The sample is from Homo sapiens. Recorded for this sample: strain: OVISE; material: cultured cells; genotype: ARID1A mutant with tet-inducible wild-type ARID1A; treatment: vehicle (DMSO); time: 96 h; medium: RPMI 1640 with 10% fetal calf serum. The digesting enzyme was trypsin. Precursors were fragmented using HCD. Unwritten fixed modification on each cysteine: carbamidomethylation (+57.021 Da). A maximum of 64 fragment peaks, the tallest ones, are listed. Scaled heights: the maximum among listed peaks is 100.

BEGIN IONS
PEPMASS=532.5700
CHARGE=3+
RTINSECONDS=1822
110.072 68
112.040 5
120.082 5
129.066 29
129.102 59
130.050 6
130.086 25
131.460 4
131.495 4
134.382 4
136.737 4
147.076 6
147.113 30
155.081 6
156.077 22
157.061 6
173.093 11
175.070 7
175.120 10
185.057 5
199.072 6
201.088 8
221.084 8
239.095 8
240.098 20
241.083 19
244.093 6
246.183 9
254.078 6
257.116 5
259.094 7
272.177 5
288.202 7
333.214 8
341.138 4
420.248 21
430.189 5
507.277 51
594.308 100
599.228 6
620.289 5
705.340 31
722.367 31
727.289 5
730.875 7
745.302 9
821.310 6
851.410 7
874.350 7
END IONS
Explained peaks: 147.113 y1 +K | 246.183 y2 +V | 333.214 y3 +S | 420.248 y4 +S | 507.277 y5 +S | 594.308 y6 +S | 722.367 y7 +Q | 851.410 y8 +E | 157.061 b1 +(ac)-N | 745.302 b6 | 874.350 b7 +E | 129.102 y1-18 | 130.086 y1-17 | 705.340 y7-17 | 254.078 b2-18 | 599.228 b5-17 | 727.289 b6-18 | 129.066 a1 | 244.093 a2 | 147.076 SS-28 internal | 175.070 SS internal | 241.083 EE-18 internal | 259.094 EE internal
Interpretation: (ac)-NDKSEEEQSSSSVK, probability 99%
Chemical formula: C62H102N18O31; Monoisotopic mass: 1594.6958 Da; Mass error: -4.8 ppm; Backbone bonds with an ion: 9 of 13; Taxon: Homo sapiens